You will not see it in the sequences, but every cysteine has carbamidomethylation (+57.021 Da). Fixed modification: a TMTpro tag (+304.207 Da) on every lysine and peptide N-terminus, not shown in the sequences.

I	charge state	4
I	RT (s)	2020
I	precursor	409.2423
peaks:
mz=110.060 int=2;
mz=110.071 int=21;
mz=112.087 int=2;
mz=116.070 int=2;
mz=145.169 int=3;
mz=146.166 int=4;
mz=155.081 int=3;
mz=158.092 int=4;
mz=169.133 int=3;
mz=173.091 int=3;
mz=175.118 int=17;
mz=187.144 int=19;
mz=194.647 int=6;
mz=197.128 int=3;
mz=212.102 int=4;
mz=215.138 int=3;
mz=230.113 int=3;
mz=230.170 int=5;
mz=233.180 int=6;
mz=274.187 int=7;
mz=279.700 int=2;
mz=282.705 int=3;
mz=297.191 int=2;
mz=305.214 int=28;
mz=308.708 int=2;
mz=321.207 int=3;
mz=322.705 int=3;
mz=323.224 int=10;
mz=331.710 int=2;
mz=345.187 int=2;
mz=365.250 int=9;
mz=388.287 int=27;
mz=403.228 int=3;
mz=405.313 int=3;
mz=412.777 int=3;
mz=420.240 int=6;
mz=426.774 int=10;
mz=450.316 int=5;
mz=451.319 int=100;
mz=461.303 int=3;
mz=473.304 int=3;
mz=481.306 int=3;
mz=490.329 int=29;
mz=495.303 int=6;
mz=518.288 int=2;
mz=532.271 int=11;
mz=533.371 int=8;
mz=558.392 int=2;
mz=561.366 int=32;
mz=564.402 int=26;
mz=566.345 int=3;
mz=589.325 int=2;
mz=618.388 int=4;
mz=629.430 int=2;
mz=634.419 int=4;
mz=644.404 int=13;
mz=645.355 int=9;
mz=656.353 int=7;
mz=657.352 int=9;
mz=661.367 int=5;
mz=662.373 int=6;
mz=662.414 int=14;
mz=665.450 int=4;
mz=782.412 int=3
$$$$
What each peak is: 175.118 (y1), 274.187 (y2), 403.228 (y3), 532.271 (y4), 645.355 (y5), 782.412 (y6), 420.240 (b1), 426.774 (b2²⁺), 495.303 (b3²⁺), 158.092 (y1-NH3), 110.071 (immonium H), 112.087 (immonium R-NH3), 305.214 (intact tag)
Best match: DKHIEEVR, confident
Modified residues: only the fixed ones; Theoretical neutral mass: 1632.9444 Da; Error: -2.7 ppm; Matched intensity: 23%; Bond coverage: 7 of 7; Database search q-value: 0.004; Protein match: Stathmin (STMN1, P16949)

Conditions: The sample was sourced from Homo sapiens. The proteins were cleaved with trypsin. Spectra from Orbitrap Exploris 480, fragmentation method HCD.